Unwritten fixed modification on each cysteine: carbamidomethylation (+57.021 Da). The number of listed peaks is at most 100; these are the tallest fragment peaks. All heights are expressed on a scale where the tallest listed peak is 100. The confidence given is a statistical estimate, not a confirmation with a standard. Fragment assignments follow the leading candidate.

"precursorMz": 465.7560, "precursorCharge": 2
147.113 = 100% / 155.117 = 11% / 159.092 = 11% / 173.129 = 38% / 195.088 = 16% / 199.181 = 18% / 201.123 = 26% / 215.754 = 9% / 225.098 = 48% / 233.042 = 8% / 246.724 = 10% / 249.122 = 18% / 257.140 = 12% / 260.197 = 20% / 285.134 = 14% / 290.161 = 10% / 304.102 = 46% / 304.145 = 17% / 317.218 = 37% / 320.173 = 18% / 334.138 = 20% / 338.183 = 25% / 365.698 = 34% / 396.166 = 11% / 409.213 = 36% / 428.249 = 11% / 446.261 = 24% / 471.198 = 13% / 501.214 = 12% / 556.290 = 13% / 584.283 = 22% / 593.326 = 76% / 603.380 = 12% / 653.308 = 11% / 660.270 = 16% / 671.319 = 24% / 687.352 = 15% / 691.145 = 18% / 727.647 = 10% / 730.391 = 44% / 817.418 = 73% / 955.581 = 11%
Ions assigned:
mz,ion
147.113,y1
173.129,a2
201.123,b2
225.098,internal SH
257.140,internal HF-CO
260.197,y2
285.134,internal HF
317.218,y3
320.173,b3-H2O
334.138,internal FEG
338.183,b3
365.698,y6(2+)
409.213,y7(2+)
428.249,y4-H2O
446.261,y4
471.198,internal HFEG
593.326,y5
653.308,b6-H2O
671.319,b6
730.391,y6
817.418,y7
ID: ISHFEGLK
Confidence in the match: 99%
Chemical formula: C43H67N11O12
Monoisotopic mass: 929.4971 Da
Precursor error: +0.4 ppm
Bond coverage: 7 of 7
Precursor neutral mass: 929.497 Da
Peptide ends: one end was not made by the enzyme
Residues whose order the peaks leave open: none

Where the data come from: The sample was obtained from Bos taurus. Conditions of this sample: material: anterior pituitary; time: 21 weeks of age. Proteolysis was carried out with trypsin. Setup: Q Exactive HF, HCD.